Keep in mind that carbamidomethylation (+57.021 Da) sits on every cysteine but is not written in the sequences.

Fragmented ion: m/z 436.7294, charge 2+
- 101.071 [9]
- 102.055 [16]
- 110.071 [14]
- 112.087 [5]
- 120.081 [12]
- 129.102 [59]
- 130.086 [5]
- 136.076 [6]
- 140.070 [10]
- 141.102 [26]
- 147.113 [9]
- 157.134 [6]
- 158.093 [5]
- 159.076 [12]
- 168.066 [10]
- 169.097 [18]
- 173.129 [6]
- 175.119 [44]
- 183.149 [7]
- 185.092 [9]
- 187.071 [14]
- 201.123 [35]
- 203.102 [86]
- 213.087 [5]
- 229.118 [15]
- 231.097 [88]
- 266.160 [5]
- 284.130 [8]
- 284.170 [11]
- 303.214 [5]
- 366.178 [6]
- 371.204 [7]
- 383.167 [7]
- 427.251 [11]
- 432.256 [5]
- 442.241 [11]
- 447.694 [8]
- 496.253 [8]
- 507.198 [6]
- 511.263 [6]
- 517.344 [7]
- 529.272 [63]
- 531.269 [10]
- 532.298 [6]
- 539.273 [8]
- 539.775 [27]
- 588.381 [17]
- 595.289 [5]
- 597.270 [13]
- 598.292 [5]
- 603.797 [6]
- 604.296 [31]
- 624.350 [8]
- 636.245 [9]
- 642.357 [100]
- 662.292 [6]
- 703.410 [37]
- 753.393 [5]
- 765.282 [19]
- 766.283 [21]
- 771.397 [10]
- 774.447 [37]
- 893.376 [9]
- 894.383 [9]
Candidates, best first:
1. TEISASHK [99%]
PTMs: none | Calculated mass: 871.4399 Da | Precursor mass error: +4.9 ppm | Explained intensity: 47% | Cleavages seen: 7 of 7 | From protein: Exopolysaccharide glucosyl ketal-pyruvate-transferase (pssM, Q9FCP2) | Location: 156-163 | Species: Rhizobium leguminosarum | Order not fixed by the main ion series: none
Peak assignments: {"imm E": 102.055, "imm H": 110.071, "y1-H2O": 129.102, "y1-NH3": 130.086, "y1": 147.113, "a2": 203.102, "b2-H2O": 213.087, "b2": 231.097, "y2-H2O": 266.160, "y2": 284.170, "y3": 371.204, "internal SASH": 383.167, "y4": 442.241, "y5-H2O": 511.263, "y5": 529.272, "y6-H2O": 624.350, "y6": 642.357, "y7-H2O": 753.393, "y7": 771.397}

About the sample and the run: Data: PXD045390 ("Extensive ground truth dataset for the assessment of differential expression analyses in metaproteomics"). Peptides were produced with trypsin as the protease. Measured on Orbitrap Exploris 480 (HCD).